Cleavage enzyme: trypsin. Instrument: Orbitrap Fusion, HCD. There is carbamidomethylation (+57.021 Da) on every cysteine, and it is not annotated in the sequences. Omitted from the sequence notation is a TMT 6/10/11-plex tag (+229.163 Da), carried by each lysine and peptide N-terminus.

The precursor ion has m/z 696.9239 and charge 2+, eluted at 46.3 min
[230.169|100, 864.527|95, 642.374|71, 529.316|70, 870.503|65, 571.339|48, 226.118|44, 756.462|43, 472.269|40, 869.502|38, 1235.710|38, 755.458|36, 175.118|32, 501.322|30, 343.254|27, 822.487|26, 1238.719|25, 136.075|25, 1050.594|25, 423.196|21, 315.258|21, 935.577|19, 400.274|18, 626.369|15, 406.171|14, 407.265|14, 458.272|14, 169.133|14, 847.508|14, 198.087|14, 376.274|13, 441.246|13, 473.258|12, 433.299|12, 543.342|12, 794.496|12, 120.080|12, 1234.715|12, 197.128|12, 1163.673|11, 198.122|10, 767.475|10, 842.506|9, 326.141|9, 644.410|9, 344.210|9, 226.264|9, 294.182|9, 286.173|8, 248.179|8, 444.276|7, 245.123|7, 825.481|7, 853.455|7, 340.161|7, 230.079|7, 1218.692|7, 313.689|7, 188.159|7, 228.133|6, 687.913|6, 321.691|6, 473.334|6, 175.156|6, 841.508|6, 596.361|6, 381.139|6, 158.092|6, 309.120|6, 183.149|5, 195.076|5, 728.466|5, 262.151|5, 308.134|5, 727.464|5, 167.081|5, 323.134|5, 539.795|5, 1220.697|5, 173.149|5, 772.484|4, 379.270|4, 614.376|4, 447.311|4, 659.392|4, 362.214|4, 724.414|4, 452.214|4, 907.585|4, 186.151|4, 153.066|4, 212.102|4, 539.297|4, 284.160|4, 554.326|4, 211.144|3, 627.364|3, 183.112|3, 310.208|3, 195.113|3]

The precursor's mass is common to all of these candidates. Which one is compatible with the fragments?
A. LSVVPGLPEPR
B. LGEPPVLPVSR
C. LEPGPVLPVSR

Result: B, LGEPPVLPVSR.

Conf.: almost certain
Ion assignments: 175.118 y_1 | 262.151 y_2 | 458.272 y_4 | 767.475 y_7 | 864.527 y_8 | 1050.594 y_10 | 343.254 b_1 | 400.274 b_2 | 529.316 b_3 | 626.369 b_4 | 822.487 b_6 | 935.577 b_7 | 158.092 y_1-17 | 245.123 y_2-17 | 441.246 y_4-17 | 554.326 y_5-17 | 847.508 y_8-17 | 315.258 a_1 | 501.322 a_3 | 794.496 a_6 | 687.913 prec-18^2 | 284.160 internal-PVS | 294.182 internal-PPV | 407.265 internal-PPVL | 230.169 whole tag